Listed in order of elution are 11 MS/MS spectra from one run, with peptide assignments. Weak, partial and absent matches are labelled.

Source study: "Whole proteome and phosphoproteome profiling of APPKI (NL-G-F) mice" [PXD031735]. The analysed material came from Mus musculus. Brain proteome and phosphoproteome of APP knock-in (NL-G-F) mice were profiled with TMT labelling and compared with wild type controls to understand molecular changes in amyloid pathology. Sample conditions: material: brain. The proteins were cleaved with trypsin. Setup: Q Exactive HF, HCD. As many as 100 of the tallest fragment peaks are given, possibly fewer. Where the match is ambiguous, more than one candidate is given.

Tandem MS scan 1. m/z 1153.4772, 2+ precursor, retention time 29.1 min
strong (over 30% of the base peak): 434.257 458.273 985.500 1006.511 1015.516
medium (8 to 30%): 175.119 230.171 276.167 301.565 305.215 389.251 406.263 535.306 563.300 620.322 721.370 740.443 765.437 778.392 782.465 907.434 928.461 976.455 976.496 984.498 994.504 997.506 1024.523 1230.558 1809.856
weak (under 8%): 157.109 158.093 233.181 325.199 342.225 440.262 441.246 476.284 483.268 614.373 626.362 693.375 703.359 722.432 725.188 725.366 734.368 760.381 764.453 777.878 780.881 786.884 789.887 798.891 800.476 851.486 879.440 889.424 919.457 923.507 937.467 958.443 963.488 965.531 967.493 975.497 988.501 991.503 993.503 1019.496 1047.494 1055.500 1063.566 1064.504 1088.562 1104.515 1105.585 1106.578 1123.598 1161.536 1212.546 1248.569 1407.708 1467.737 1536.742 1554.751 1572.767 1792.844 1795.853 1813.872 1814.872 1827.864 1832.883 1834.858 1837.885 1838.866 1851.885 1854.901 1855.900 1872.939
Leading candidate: no reliable match

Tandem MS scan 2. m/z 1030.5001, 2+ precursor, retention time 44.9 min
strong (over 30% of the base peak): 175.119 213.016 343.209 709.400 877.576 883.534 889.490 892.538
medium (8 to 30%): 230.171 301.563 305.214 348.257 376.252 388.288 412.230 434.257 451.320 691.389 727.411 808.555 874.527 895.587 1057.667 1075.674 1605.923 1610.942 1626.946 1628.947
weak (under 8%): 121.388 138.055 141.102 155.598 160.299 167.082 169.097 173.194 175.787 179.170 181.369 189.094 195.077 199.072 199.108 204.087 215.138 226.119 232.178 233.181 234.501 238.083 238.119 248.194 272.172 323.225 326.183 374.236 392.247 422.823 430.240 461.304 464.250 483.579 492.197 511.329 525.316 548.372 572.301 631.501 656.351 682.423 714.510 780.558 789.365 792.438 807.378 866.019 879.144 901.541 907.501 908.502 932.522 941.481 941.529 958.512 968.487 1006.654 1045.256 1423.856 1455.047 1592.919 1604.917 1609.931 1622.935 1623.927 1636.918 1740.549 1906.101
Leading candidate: (+304.21)-AK(+304.21)S(+79.97)PT(+79.97)PSLS(+79.97)PAR - leaning; (+304.21)-AK(+304.21)SPT(+79.97)PS(+79.97)LS(+79.97)PAR - doubtful
These differ only in where the modification sits.
Organism: Mus musculus
Ion assignments (best match):
175.12,y1
343.21,y3
807.38,y7
376.25,b1
808.56,b2
326.18,y3-NH3
412.23,y4-H3PO4
492.20,y4-H2O
525.32,y5-H3PO4
709.40,y7-H3PO4
789.37,y7-H2O
877.58,b3-H3PO4
348.26,a1
780.56,a2
305.21,intact tag

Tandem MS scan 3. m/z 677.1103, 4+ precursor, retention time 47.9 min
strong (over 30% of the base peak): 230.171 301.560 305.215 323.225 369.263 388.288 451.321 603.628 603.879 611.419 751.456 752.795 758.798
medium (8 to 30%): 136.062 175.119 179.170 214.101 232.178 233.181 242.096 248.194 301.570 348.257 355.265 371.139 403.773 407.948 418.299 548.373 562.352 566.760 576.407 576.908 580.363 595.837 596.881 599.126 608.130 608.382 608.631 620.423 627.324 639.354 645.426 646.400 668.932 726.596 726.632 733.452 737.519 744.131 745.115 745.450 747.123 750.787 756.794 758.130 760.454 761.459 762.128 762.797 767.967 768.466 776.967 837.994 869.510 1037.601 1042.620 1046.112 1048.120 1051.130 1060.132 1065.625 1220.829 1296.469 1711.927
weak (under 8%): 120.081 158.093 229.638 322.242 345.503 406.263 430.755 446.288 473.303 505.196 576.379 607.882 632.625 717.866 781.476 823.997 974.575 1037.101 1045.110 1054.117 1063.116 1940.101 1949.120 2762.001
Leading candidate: (+304.21)-DVLPGT(+79.97)C(+57.02)VWSIASELIEK(+304.21) - doubtful; (+304.21)-LDINITSVLIDQY(+79.97)IS(+79.97)TK(+304.21) picked at isotope +1 - doubtful
Different peptides fit this precursor.
Ion assignments (best match):
451.32,y1
580.36,y2
403.77,y4²⁺
562.35,y2-H2O
768.47,b5-H2O
869.51,b6-H3PO4
305.22,intact tag

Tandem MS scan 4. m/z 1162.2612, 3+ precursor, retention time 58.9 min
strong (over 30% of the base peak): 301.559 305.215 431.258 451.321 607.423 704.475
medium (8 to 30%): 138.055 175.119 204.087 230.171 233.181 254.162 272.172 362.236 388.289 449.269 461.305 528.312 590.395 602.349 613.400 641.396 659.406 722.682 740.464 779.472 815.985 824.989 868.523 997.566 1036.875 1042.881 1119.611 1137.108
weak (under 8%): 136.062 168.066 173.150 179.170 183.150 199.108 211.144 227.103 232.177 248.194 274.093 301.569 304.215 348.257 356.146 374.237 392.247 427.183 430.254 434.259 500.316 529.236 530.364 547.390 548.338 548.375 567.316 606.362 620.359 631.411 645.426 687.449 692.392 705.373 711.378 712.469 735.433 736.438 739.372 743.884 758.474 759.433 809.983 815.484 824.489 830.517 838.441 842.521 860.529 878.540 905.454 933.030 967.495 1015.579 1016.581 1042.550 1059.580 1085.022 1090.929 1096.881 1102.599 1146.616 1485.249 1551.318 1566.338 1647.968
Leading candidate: (+304.21)-GS(+79.97)PIVQEPEEASEPK(+304.21)EESS(+79.97)PRK(+304.21) picked at isotope +2 - fairly confident; (+304.21)-GS(+79.97)PIVQEPEEASEPK(+304.21)EES(+79.97)SPRK(+304.21) picked at isotope +2 - doubtful
These differ only in where the modification sits.
Organism: Mus musculus; Order not shown by the fragments: P3-I4, Q6-S19
Ion assignments (best match):
451.32,y1
607.42,y2
304.22,y2²⁺
704.48,y3
362.24,b1
529.24,b2
739.37,b4
838.44,b5
590.40,y2-NH3
687.45,y3-NH3
860.53,y5-H3PO4
1647.97,y9-H3PO4
824.49,y9-H3PO4²⁺
431.26,b2-H3PO4
528.31,b3-H3PO4
641.40,b4-H3PO4
740.46,b5-H3PO4
868.52,b6-H3PO4
997.57,b7-H3PO4
711.38,a4
183.15,internal PI-CO
199.11,internal EP-CO
211.14,internal PI
227.10,internal EP
254.16,internal PR
356.15,internal EPE
427.18,internal PEEA
530.36,internal PK(+304.21)
567.32,internal PIVQE
659.41,internal EPK(+304.21)
305.22,intact tag
824.99,y9-H3PO4²⁺ M+1

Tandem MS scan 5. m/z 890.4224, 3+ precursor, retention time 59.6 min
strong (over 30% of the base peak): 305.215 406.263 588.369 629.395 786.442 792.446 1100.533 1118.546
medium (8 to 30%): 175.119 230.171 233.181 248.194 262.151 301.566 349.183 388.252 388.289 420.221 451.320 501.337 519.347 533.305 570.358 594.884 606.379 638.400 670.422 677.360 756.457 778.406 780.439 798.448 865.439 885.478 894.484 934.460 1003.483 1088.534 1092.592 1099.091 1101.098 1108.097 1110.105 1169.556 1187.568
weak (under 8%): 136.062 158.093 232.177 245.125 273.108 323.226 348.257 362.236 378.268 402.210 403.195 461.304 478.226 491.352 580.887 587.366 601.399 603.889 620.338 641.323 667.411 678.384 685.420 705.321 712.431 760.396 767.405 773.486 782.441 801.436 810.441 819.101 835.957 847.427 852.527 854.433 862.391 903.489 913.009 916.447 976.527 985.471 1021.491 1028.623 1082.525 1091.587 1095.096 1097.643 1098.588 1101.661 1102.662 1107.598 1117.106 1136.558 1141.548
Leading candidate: (+304.21)-TLS(+79.97)PAK(+304.21)S(+79.97)PSS(+79.97)STGSIASSR - fairly confident; (+304.21)-TLS(+79.97)PAK(+304.21)S(+79.97)PSSS(+79.97)TGSIASSR - doubtful
These differ only in where the modification sits.
Error: +1.7 ppm; Organism: Mus musculus; Order not shown by the fragments: S3-A5, K6-S10
Ion assignments (best match):
175.12,y1
262.15,y2
349.18,y3
420.22,y4
533.31,y5
620.34,y6
677.36,y7
778.41,y8
865.44,y9
406.26,b1
519.35,b2
854.43,b5
158.09,y1-NH3
245.13,y2-NH3
402.21,y4-H2O
403.20,y4-NH3
760.40,y8-H2O
847.43,y9-H2O
934.46,y10-H3PO4
1021.49,y11-H3PO4
1118.55,y12-H3PO4
501.34,b2-H2O
588.37,b3-H3PO4
685.42,b4-H3PO4
756.46,b5-H3PO4
594.88,b6-H3PO4²⁺
678.38,b7-H3PO4²⁺
378.27,a1
491.35,a2
601.40,internal PAK(+304.21)
305.22,intact tag

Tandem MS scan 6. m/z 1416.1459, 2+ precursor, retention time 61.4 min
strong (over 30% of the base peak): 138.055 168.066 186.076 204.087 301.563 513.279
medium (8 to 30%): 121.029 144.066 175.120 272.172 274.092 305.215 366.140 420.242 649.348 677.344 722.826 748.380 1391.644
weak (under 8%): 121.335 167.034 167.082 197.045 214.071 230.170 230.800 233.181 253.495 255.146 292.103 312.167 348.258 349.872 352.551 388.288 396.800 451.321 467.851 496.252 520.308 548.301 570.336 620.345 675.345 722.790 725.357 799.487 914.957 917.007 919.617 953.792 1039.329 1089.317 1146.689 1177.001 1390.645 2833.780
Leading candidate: (+304.21)-DQEAPS(+79.97)PEALPSPGQESPDGPSPR picked at isotope +2 - doubtful; (+304.21)-DQEAPS(+79.97)PEALPSPGQ(+0.98)ESPDGPSPR picked at isotope +1 - doubtful; (+304.21)-DQEAPSPEALPSPGQES(+79.97)PDGPSPR picked at isotope +2 - doubtful; (+304.21)-DQEAPSPEALPS(+79.97)PGQESPDGPSPR picked at isotope +2 - doubtful
Organism: Mus musculus
Ion assignments (best match):
175.12,y1
272.17,y2
513.28,y5
725.36,y7
420.24,b1
548.30,b2
677.34,b3
748.38,b4
255.15,y2-NH3
496.25,y5-NH3
520.31,a2
649.35,a3
305.22,intact tag

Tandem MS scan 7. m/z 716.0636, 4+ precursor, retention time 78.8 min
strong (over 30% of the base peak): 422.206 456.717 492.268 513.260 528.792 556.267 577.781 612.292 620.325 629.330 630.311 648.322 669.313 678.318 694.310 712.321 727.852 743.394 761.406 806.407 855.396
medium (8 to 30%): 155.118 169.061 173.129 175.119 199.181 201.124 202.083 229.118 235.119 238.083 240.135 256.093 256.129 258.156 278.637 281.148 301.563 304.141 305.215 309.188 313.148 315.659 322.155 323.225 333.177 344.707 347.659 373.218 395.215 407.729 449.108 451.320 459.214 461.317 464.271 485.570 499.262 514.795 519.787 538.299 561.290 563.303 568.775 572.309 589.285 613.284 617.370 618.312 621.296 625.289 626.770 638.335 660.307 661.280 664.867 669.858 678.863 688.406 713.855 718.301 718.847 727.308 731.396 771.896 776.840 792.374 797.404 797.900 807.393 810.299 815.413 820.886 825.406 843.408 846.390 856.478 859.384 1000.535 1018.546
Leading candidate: (+304.21)-RSS(+79.97)AGS(+79.97)LESNVEGSIISS(+79.97)PHM(+15.99)R - tentative; (+304.21)-RS(+79.97)SAGS(+79.97)LESNVEGSIISS(+79.97)PHM(+15.99)R - doubtful
These differ only in where the modification sits.
Organism: Mus musculus
Ion assignments (best match):
175.12,y1
322.16,y2
459.21,y3
556.27,y4
278.64,y4²⁺
810.30,y6
461.32,b1
843.41,b5
422.21,b5²⁺
626.77,b8²⁺
727.31,b10²⁺
776.84,b11²⁺
258.16,y2-CH4SO
395.22,y3-CH4SO
492.27,y4-CH4SO
625.29,y5-H3PO4
313.15,y5-H3PO4²⁺
712.32,y6-H3PO4
859.38,y7-CH4SO
617.37,b3-H3PO4
309.19,b3-H3PO4²⁺
688.41,b4-H3PO4
344.71,b4-H3PO4²⁺
373.22,b5-H3PO4²⁺
456.72,b6-H3PO4²⁺
513.26,b7-H3PO4²⁺
577.78,b8-H3PO4²⁺
621.30,b9-H3PO4²⁺
661.28,b9-H2O²⁺
678.32,b10-H3PO4²⁺
718.30,b10-H2O²⁺
727.85,b11-H3PO4²⁺
792.37,b12-H3PO4²⁺
820.89,b13-H3PO4²⁺
815.41,a5
305.22,intact tag

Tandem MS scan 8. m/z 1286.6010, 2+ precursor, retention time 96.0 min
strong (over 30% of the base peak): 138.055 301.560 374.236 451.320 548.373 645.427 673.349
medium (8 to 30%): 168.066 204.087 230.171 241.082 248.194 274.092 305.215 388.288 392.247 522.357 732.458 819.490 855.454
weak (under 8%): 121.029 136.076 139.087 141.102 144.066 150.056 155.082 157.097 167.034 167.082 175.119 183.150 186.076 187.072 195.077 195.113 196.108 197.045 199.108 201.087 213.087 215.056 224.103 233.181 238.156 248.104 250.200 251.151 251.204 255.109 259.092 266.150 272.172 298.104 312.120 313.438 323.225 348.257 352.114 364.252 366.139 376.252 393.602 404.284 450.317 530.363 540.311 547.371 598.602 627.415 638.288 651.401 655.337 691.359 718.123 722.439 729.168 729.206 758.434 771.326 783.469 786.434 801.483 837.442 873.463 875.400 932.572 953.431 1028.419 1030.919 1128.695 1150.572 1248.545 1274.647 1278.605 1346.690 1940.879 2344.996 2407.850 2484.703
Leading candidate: (+304.21)-S(+79.97)PSDLS(+79.97)PES(+79.97)PVLSSPPK(+304.21) - tentative; (+304.21)-SPS(+79.97)DLS(+79.97)PES(+79.97)PVLSSPPK(+304.21) - doubtful
These differ only in where the modification sits.
Ion assignments (best match):
451.32,y1
548.37,y2
645.43,y3
732.46,y4
819.49,y5
932.57,y6
1128.70,y8
771.33,b4
530.36,y2-H2O
627.42,y3-H2O
801.48,y5-H2O
638.29,b3-H2O
673.35,b4-H3PO4
786.43,b5-H3PO4
953.43,b6-H3PO4
305.22,intact tag

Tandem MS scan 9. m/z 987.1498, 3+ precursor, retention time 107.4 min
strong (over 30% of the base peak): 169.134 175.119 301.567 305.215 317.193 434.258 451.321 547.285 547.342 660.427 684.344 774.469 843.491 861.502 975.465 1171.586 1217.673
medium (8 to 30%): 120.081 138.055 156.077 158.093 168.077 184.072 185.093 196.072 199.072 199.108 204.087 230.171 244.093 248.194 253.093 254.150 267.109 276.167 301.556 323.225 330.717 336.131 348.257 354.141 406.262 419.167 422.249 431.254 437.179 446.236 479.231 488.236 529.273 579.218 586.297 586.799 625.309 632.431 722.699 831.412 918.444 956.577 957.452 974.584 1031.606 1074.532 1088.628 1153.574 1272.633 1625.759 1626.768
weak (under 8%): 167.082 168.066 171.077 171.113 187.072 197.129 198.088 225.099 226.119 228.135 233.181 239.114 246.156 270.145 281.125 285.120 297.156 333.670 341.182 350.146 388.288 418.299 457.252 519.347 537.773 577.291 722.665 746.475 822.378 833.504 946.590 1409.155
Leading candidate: (+304.21)-ELLNSLGGESSGGT(+79.97)TPVGSFHTEAAR picked at isotope +1 - doubtful; (+304.21)-ELLNSLGGESS(+79.97)GGTTPVGSFHTEAAR picked at isotope +1 - doubtful; (+304.21)-ELLNSLGGES(+79.97)SGGTTPVGSFHTEAAR picked at isotope +1 - doubtful; (+304.21)-ELLNSLGGESSGGTT(+79.97)PVGSFHTEAAR picked at isotope +1 - doubtful
These differ only in where the modification sits.
Organism: Mus musculus
Ion assignments (best match):
175.12,y1
246.16,y2
317.19,y3
446.24,y4
547.29,y5
684.34,y6
831.41,y7
918.44,y8
975.47,y9
488.24,y9²⁺
1074.53,y10
537.77,y10²⁺
1171.59,y11
586.30,y11²⁺
1272.63,y12
434.26,b1
547.34,b2
660.43,b3
774.47,b4
861.50,b5
974.58,b6
1031.61,b7
1088.63,b8
1217.67,b9
158.09,y1-NH3
529.27,y5-H2O
333.67,y6-H2O²⁺
957.45,y9-H2O
479.23,y9-H2O²⁺
1153.57,y11-H2O
577.29,y11-H2O²⁺
843.49,b5-H2O
956.58,b6-H2O
406.26,a1
519.35,a2
632.43,a3
746.48,a4
833.50,a5
946.59,a6
169.13,internal PV-CO
171.11,internal LG
187.07,internal GE
197.13,internal PV
199.11,internal TP
228.14,internal LN
239.11,internal HT
244.09,internal GGE
254.15,internal PVG
341.18,internal PVGS
625.31,internal PVGSFH
120.08,Imm-F
305.22,intact tag
586.80,y11²⁺ M+1

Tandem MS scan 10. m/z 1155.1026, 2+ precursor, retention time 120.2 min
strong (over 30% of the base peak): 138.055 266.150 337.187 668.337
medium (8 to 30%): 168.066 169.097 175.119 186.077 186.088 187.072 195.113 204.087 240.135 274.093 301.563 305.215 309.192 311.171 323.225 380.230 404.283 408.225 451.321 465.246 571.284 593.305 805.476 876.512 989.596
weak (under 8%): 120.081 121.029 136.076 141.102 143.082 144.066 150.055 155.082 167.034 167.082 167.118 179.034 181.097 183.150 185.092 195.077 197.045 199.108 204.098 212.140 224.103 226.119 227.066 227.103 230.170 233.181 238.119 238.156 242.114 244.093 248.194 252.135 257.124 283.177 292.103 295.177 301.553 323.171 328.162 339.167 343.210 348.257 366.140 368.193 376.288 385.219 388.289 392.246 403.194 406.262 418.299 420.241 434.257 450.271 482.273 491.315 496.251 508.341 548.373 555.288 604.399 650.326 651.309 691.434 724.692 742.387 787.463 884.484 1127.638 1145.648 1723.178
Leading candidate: (+304.21)-VSLSNALSS(+79.97)PTSLPPAAAGQG - tentative; (+304.21)-VSLSNALSSPTS(+79.97)LPPAAAGQG - doubtful; (+304.21)-VSLSNALS(+79.97)SPTSLPPAAAGQG - doubtful
These differ only in where the modification sits.
Organism: Mus musculus
Ion assignments (best match):
204.10,y2
403.19,y5
571.28,y7
668.34,y8
404.28,b1
491.32,b2
604.40,b3
691.43,b4
805.48,b5
876.51,b6
989.60,b7
186.09,y2-H2O
187.07,y2-NH3
244.09,y3-NH3
651.31,y8-NH3
787.46,b5-H2O
1145.65,b9-H3PO4
376.29,a1
240.14,internal PAA
257.12,internal AGQ
266.15,internal PPA
311.17,internal PAAA
328.16,internal AAGQ
337.19,internal PPAA
368.19,internal PAAAG
408.23,internal PPAAA
465.25,internal PPAAAG
496.25,internal PAAAGQ
305.22,intact tag

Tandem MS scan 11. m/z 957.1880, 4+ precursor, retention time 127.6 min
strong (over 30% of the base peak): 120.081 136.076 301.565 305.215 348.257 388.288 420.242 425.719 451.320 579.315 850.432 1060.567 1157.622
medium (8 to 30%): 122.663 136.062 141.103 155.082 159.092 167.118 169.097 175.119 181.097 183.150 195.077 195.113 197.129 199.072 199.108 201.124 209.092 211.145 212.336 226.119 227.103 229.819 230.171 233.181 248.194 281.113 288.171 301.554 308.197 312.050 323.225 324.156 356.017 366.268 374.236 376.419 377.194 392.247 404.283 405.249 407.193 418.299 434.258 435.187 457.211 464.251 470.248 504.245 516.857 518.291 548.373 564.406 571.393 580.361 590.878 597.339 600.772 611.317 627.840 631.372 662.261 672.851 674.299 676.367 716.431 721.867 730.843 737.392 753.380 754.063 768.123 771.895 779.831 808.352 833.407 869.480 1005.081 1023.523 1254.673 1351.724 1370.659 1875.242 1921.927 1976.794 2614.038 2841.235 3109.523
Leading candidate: (+304.21)-GSS(+79.97)IHS(+79.97)GPEELPT(+79.97)PPEPAFPPPPLPPWASHR - tentative; (+304.21)-GS(+79.97)SIHS(+79.97)GPEELPT(+79.97)PPEPAFPPPPLPPWASHR - tentative
These differ only in where the modification sits.
Organism: Mus musculus
Ion assignments (best match):
175.12,y1
470.25,y4
753.38,y6
377.19,y6²⁺
850.43,y7
425.72,y7²⁺
1060.57,y9
1157.62,y10
579.32,y10²⁺
1254.67,y11
627.84,y11²⁺
1351.72,y12
676.37,y12²⁺
779.83,b11²⁺
833.41,y7-NH3
518.29,b3-H3PO4
631.37,b4-H3PO4
674.30,b10-H3PO4²⁺
730.84,b11-H3PO4²⁺
308.20,internal PPL
324.16,internal PPE
405.25,internal PPPL
120.08,Imm-F
159.09,Imm-W
305.22,intact tag